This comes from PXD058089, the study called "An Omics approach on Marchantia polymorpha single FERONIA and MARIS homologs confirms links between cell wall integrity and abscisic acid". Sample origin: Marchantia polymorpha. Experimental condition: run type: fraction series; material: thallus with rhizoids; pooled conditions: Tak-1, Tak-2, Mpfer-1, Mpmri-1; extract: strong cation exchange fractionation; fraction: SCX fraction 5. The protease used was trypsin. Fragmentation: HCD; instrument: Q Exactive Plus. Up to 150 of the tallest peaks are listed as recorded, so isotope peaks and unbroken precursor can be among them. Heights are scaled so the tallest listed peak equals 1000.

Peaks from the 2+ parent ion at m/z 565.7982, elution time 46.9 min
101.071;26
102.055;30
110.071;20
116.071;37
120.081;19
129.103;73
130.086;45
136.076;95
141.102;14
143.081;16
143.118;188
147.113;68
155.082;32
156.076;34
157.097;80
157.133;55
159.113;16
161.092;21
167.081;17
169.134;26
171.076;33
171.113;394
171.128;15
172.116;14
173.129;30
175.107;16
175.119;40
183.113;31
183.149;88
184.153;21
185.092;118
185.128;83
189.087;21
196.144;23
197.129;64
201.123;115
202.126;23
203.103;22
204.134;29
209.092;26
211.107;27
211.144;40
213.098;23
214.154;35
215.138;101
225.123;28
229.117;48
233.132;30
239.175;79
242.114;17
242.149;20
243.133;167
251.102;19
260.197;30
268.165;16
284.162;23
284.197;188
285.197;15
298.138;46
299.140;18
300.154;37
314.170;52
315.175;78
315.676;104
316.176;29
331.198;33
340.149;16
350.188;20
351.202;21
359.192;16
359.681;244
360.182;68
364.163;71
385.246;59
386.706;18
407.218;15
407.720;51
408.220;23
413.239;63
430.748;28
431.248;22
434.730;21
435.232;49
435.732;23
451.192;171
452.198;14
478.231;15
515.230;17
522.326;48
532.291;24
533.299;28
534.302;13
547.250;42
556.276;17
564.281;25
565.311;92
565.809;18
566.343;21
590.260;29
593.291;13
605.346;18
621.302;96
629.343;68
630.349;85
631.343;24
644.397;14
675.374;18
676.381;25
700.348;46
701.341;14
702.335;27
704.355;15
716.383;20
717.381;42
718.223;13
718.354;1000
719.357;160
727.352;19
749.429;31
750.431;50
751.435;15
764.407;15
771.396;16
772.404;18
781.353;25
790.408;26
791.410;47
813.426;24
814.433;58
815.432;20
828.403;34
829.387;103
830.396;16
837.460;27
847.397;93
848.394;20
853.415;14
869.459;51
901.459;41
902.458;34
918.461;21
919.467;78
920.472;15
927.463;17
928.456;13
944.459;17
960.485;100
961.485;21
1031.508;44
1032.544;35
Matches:
#1 VALEPGISC(cam)GK (prob. 99%)
Modifications: carbamidomethylation on C9
Elemental formula: C48H83N13O16S
Calculated monoisotopic mass: 1129.5801 Da
Explained intensity: 55%
Bonds covered: 8 of 10
Protein: Enoyl reductase (ER) domain-containing protein (AXG93_2528s2020, A0A176WPT1)
Location: 105-115
Fragment matches: 147.113 -> y(1), 204.134 -> y(2), 364.163 -> y(3), 451.192 -> y(4), 621.302 -> y(6), 718.354 -> y(7), 359.681 -> y(7) 2+, 847.397 -> y(8), 960.485 -> y(9), 171.113 -> b(2), 284.197 -> b(3), 413.239 -> b(4), 927.463 -> b(9), 129.103 -> y(1)-H2O, 130.086 -> y(1)-NH3, 547.250 -> y(5)-NH3, 700.348 -> y(7)-H2O, 829.387 -> y(8)-H2O, 143.118 -> a(2), 385.246 -> a(4), 155.082 -> int. PG, 157.133 -> int. AL-CO, 173.129 -> int. IS-CO, 183.113 -> int. IS-H2O, 185.128 -> int. AL, 201.123 -> int. IS, 215.138 -> int. LE-CO, 225.123 -> int. LE-H2O, 243.133 -> int. LE, 268.165 -> int. PGI, 314.170 -> int. ALE, 515.230 -> int. PGISC(cam), 102.055 -> immonium E, 172.116 -> b(2) iso1, 202.126 -> int. IS iso1, 285.197 -> b(3) iso1, 360.182 -> y(7) 2+ iso1, 452.198 -> y(4) iso1, 719.357 -> y(7) iso1, 830.396 -> y(8)-H2O iso1, 848.394 -> y(8) iso1, 961.485 -> y(9) iso1